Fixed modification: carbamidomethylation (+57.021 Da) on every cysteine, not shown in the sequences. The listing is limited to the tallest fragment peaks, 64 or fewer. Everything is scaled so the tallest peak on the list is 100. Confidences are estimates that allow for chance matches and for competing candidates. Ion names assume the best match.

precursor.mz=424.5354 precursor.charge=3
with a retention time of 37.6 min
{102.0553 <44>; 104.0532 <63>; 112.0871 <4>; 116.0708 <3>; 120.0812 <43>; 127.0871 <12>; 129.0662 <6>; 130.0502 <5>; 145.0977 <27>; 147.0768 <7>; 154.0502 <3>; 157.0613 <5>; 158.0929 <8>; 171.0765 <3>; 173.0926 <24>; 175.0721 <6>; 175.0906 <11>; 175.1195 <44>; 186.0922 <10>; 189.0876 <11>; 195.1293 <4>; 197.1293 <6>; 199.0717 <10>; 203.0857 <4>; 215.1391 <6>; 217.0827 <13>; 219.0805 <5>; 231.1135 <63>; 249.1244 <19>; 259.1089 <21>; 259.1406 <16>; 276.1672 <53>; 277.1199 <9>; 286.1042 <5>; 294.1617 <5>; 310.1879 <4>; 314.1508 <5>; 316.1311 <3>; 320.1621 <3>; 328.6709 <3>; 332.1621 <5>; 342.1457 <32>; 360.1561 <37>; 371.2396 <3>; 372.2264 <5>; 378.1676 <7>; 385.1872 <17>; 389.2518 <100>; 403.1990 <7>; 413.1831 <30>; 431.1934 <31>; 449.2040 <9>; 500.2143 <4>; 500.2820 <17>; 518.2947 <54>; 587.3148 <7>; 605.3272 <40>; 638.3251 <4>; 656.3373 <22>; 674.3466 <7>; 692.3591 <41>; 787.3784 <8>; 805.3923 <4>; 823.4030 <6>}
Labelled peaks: 175.12 is y1, 276.17 is y2, 389.25 is y3, 195.13 is y3 2+, 518.29 is y4, 605.33 is y5, 692.36 is y6, 823.40 is y7, 277.12 is b2, 378.17 is b3, 449.20 is b4, 158.09 is y1-NH3, 259.14 is y2-NH3, 371.24 is y3-H2O, 372.23 is y3-NH3, 500.28 is y4-H2O, 587.31 is y5-H2O, 294.16 is y5-H2O 2+, 674.35 is y6-H2O, 805.39 is y7-H2O, 403.20 is y7-H2O 2+, 259.11 is b2-H2O, 360.16 is b3-H2O, 431.19 is b4-H2O, 102.06 is a1, 249.12 is a2, 145.10 is int. TA-CO, 147.08 is int. SS-CO, 157.06 is int. SS-H2O, 173.09 is int. TA, 175.07 is int. SS, 175.09 is int. AM-CO, 189.09 is int. SE-CO, 197.13 is int. LT-H2O, 199.07 is int. SE-H2O, 203.09 is int. AM, 215.14 is int. LT, 217.08 is int. SE, 219.08 is int. MS, 320.16 is int. FTA, 104.05 is Imm-M, 112.09 is Imm-R-NH3, 120.08 is Imm-F
ID: EFTAMSSELTR, confident, 99%
Modified residues: none; Chemical formula: C53H86N14O20S; Calculated mass: 1270.5864 Da; Precursor error: -1.6 ppm; Matched intensity: 77%; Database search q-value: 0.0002; Observed mass: 1270.584 Da; Residues the ladder does not order: E1-F2

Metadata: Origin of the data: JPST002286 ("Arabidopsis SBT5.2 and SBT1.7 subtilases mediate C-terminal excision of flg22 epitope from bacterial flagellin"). Recorded for this sample: organism: Arabidopsis thaliana; strain: Columbia; material: submerged culture medium; genotype: wild type; medium: B5 liquid medium with 1% sucrose; extract: Lys-C/trypsin digest. The proteins underwent trypsin digestion. The instrument was Q Exactive, and the fragmentation method was HCD.